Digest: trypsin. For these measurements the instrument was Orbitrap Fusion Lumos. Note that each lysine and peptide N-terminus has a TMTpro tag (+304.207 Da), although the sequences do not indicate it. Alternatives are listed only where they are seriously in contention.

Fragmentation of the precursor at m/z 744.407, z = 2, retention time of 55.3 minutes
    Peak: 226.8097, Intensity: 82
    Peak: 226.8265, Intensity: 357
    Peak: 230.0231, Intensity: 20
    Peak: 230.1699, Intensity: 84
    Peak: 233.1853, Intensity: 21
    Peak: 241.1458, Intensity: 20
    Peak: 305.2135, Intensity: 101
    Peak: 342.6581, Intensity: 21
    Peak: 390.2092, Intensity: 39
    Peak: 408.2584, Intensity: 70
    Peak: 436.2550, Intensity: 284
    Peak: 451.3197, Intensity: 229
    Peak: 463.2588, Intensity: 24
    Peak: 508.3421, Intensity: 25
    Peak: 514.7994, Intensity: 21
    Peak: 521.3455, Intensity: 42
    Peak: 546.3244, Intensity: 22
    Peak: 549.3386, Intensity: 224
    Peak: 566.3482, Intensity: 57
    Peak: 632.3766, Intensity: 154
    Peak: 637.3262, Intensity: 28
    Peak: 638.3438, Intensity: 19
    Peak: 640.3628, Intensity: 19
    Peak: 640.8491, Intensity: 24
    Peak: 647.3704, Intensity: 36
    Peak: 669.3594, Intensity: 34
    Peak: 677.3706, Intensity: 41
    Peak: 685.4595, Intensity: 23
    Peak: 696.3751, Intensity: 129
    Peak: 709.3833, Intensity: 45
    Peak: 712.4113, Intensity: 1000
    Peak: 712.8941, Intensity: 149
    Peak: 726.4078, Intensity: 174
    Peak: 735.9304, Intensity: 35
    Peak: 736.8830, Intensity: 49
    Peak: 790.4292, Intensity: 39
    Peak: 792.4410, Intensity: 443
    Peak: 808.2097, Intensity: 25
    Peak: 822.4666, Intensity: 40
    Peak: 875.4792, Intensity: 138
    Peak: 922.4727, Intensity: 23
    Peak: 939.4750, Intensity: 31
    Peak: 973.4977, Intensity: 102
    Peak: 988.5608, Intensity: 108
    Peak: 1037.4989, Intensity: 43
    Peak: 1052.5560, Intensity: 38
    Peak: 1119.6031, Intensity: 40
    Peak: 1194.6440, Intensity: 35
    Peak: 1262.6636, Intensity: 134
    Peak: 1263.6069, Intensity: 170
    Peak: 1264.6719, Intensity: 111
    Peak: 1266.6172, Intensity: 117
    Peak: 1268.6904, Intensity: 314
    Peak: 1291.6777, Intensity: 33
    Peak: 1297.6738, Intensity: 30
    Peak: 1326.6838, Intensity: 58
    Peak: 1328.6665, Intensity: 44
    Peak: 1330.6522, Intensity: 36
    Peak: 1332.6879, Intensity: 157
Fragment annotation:
305.2135 → intact tag
408.2584 → a1
436.2550 → b1
451.3197 → y1
521.3455 → a2
549.3386 → b2
566.3482 → y2
632.3766 → b3-CH4SO
677.3706 → y3-H2O
696.3751 → b3
712.4113 → precursor-CH4SO²⁺
792.4410 → y4
875.4792 → y5-CH4SO
922.4727 → b5
939.4750 → y5
973.4977 → b6-CH4SO
988.5608 → y6-CH4SO
1037.4989 → b6
1052.5560 → y6
Sequence: MLM[+15.9949]PEDK (confidence 0.99)
Matched intensity: 54%; Bond coverage: 5 of 6; Order not shown by the fragments: P4-E5